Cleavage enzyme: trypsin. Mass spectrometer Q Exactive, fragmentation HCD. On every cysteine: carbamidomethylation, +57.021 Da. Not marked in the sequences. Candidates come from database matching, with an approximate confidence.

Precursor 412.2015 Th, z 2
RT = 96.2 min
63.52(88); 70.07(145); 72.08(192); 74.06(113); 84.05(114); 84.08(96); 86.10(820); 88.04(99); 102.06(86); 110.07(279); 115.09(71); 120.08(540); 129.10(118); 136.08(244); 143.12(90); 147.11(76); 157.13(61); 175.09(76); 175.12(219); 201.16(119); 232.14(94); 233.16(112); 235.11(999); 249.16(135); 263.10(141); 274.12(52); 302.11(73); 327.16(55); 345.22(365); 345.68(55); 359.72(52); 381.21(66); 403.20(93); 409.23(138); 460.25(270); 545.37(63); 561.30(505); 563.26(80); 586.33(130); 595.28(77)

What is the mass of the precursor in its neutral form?
(m/z − 1.00728) × 2 = 822.388 Da.

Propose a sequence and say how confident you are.
DFTN[Deamidated]LGR
Estimated confidence: 99%
Runners-up: none

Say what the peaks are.
m/z 175.12: y1
m/z 232.14: y2
m/z 345.22: y3
m/z 460.25: y4
m/z 561.30: y5
m/z 263.10: b2
m/z 345.68: y6-H2O^2
m/z 88.04: a1
m/z 235.11: a2
m/z 403.20: p-H2O^2
m/z 74.06: T immonium
m/z 86.10: L/I immonium
m/z 120.08: F immonium

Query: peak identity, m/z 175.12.
m/z: 175.12 | Ion: y1 | Description: the last residue (R), charge 1+